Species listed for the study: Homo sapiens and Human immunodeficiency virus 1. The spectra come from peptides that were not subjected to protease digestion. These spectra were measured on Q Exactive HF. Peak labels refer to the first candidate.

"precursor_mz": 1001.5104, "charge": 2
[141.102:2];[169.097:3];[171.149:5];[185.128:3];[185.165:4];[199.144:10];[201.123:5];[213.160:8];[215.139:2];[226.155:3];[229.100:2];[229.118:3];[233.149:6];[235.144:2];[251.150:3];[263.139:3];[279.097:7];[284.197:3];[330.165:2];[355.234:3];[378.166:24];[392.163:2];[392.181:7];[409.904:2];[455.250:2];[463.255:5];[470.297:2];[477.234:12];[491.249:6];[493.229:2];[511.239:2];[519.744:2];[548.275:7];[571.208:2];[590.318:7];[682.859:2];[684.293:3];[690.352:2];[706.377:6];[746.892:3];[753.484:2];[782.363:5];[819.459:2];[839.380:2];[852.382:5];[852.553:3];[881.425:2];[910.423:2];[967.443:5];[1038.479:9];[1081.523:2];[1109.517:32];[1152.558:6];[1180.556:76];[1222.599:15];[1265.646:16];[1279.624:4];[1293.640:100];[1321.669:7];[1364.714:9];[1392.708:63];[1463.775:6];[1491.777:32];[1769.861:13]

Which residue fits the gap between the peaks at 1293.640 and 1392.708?
Gap 99.068: valine (V), residue mass 99.068.

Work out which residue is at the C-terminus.
T, threonine.

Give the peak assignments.
- 233.149: y2
- 511.239: y4
- 169.097: b2
- 782.363: b6
- 839.380: b7
- 910.423: b8
- 1038.479: b9
- 519.744: b9++
- 1109.517: b10
- 1180.556: b11
- 1293.640: b12
- 1392.708: b13
- 1491.777: b14
- 1769.861: b16
- 215.139: y2-H2O
- 330.165: y3-H2O
- 493.229: y4-H2O
- 141.102: a2
- 1081.523: a10
- 1152.558: a11
- 1265.646: a12
- 1364.714: a13
- 1463.775: a14
- 171.149: int(VV-CO)
- 185.128: int(AI)
- 185.165: int(IV-CO)
- 199.144: int(VV)
- 201.123: int(DI-CO)
- 213.160: int(IV)
- 229.100: int(PM)
- 229.118: int(DI)
- 235.144: int(VY-CO)
- 263.139: int(VY)
- 279.097: int(YD)
- 284.197: int(AIV)
- 355.234: int(AAIV)
- 378.166: int(VYD)
- 392.163: int(PMY)
- 392.181: int(YDI)
- 477.234: int(VVYD)
- 491.249: int(VYDI)

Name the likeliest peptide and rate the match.
APMYYRGAQAAIVVYDIT
Certainty: 99%
Also possible: n/a

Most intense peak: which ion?
The peak at m/z 1293.640 is the ion b12, which here means the first 12 residues (APMYYRGAQAAI), charge 1+.

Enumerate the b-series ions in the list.
b2, b6, b7, b8, b9, b10, b11, b12, b13, b14 and b16.

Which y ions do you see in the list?
y2 and y4.